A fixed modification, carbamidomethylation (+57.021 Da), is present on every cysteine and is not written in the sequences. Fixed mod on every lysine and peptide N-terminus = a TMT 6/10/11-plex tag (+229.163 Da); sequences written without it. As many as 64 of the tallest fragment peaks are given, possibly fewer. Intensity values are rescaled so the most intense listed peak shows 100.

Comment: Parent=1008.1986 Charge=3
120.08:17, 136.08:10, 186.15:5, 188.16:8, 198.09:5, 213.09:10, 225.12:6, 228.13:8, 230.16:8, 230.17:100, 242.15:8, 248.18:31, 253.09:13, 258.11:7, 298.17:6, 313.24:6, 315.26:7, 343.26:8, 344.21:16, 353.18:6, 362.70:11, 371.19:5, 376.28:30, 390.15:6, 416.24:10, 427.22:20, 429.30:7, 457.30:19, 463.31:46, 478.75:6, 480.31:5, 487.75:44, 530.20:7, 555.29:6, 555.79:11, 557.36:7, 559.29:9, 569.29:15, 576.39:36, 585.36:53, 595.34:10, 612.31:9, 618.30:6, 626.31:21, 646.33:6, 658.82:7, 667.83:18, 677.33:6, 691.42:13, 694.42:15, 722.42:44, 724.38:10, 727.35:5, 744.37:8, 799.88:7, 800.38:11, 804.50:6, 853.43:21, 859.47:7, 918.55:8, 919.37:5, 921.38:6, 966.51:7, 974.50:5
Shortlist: {"NLQHHDYNTYTFLDLNLDLSK": "99%"}
Calculated mass: 3021.5602 Da | Matched intensity: 67% | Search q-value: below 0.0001 | Observed mass: 3021.574 Da
Fragment matches: F immonium = 120.08; Y immonium = 136.08; int LN = 228.13; intact tag = 230.17; int LQ = 242.15; int HD = 253.09; b1 = 344.21; y1 = 376.28; int HHD = 390.15; a2 = 429.30; b2 = 457.30; y2 = 463.31; b6-H2O^2 = 478.75; b6^2 = 487.75; int HDYN = 530.20; a3 = 557.36; b7^2 = 569.29; y3 = 576.39; b3 = 585.36; b8^2 = 626.31; b9-H2O^2 = 667.83; y4 = 691.42; a4 = 694.42; b4 = 722.42; b11-H2O^2 = 799.88; b11-H2O^2 13C = 800.38; y5 = 804.50; b5 = 859.47; y6 = 918.55; b6 = 974.50

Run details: Organism(s): Mus musculus. Sample conditions: material: spinal cord, Triton X-100 insoluble fraction; extract: 0.5% Triton X-100 insoluble fraction. Protease: trypsin. Instrument: Orbitrap Fusion Lumos.